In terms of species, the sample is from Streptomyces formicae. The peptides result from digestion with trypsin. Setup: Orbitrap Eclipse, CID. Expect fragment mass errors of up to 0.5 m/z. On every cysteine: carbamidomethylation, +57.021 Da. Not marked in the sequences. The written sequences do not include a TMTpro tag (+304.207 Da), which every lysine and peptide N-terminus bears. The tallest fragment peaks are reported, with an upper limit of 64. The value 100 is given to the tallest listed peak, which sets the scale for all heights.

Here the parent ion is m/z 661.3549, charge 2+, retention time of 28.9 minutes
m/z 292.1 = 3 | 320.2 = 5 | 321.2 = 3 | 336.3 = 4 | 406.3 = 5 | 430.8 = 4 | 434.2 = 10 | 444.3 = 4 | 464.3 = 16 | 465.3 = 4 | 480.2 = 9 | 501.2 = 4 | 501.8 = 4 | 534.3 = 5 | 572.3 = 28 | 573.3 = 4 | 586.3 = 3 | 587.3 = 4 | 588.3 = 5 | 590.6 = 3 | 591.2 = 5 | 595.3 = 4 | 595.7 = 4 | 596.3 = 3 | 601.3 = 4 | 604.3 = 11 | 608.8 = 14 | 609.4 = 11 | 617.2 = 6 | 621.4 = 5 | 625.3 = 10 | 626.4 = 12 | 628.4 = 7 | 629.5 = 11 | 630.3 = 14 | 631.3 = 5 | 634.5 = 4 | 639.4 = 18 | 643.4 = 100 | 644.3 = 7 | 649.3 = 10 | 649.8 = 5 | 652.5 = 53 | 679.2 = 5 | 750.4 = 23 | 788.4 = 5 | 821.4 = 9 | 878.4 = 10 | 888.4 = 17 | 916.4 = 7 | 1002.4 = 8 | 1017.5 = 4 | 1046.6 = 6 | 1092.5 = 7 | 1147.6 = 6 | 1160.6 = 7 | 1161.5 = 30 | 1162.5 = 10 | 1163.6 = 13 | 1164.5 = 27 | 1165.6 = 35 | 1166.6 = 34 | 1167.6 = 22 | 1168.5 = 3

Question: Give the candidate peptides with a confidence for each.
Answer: TQSEAGPATR
Est. probability: 99%

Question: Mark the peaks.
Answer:
- b1, 406.3
- y4, 444.3
- y5, 501.2
- b2, 534.3
- y6, 572.3
- y6 isotope, 573.3
- b3-NH3, 604.3
- b3, 621.4
- p-H2O^2+, 652.5
- b4, 750.4
- y8, 788.4
- b5, 821.4
- b6, 878.4
- y9, 916.4
- b8, 1046.6
- b9, 1147.6